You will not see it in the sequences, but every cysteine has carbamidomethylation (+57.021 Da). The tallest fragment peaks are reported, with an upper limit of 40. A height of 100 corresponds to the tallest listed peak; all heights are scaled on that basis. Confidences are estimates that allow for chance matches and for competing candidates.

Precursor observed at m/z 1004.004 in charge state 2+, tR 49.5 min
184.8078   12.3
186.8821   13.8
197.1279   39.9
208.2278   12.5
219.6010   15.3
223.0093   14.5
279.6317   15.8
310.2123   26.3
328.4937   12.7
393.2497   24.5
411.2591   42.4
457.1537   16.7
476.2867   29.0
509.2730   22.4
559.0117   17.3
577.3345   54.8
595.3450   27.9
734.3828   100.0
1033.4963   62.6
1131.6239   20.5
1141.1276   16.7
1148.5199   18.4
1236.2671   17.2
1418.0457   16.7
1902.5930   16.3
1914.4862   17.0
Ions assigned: b_2 197.1279 | b_3 310.2123 | b_4-H2O 393.2497 | b_4 411.2591 | y_4 509.2730 | b_6-H2O 595.3450 | y_6 734.3828 | y_9 1033.4963 | y_10 1148.5199
Best match: (+26.02)-LGITTTFVDPSDPQNFTK
ID confidence: low
Precursor neutral mass: 2005.993 Da

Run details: Sample: Flavobacterium johnsoniae UW101. The sample: strain: UW101; extract: SDS-PAGE gel bands, trypsin digest. Cleaved with trypsin. Acquisition instrument: Orbitrap Fusion Lumos.